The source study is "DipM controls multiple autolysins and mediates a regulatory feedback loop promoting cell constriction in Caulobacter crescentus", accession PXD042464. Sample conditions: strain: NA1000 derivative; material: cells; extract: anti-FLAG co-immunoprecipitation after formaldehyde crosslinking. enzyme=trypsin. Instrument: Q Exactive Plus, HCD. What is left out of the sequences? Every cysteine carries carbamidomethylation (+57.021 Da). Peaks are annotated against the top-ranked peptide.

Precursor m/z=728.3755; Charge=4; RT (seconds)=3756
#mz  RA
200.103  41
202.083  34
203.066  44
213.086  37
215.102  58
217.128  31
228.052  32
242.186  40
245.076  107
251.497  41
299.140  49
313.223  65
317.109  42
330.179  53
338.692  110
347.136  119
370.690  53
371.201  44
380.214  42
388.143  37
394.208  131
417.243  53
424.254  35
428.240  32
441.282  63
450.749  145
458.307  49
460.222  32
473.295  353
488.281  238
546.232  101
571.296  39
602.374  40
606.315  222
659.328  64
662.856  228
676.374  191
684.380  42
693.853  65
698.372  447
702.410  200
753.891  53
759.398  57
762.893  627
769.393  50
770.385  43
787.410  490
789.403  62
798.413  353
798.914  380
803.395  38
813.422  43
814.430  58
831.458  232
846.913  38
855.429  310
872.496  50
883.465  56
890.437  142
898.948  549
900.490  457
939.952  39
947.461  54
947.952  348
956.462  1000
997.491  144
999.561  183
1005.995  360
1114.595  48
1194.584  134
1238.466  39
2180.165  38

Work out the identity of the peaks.
y17^2 at 956.462, y13^2 at 762.893, y16^2 at 898.948, b6 at 787.410, b7 at 900.490, y12^2 at 698.372, y14^2 M+1 at 798.914, y18^2 at 1005.995, y4 at 473.295, y14^2 at 798.413, y17-NH3^2 at 947.952, y15^2 at 855.429, y11^2 at 662.856, y10^2 at 606.315, b8 at 999.561, b7^2 at 450.749, y18-NH3^2 at 997.491, y23^3 at 890.437, y10-NH3 at 1194.584, b6^2 at 394.208, int QW(diox) at 347.136, int AQW(diox)Q at 546.232, b12^2 at 693.853, b3 at 313.223, b4 at 441.282, y14-H2O^2 at 789.403, int VD at 215.102, b7-NH3 at 883.465, y17-H2O^2 at 947.461, y13-H2O^2 at 753.891, b5^2 at 330.179, a7 at 872.496, b6-H2O at 769.393, b9 at 1114.595, int DS at 203.066, b6-NH3 at 770.385, y7-NH3 at 813.422, int DSN at 317.109, y6-NH3 at 684.380, int AQ at 200.103, b2 at 242.186, y5-NH3 at 571.296, y15-NH3^2 at 846.913, int DSNA at 388.143, b4-NH3 at 424.254, int SN at 202.083, int W(diox)QL at 460.222

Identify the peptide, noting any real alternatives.
KIAQW(diox)QLVDSNAEALSFFELDAARR
Probability correct: 0.90

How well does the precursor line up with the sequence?
Referenced to the computed m/z of 728.3741, the error is +2.0 ppm.

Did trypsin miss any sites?
Cleavage was missed after K1 and R24, for a total of 2.

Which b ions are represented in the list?
b2, b3, b4, b5, b6, b7, b8, b9 and b12.

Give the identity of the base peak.
The m/z 956.462 peak is y17^2, meaning the last 17 residues (DSNAEALSFFELDAARR), charge 2+.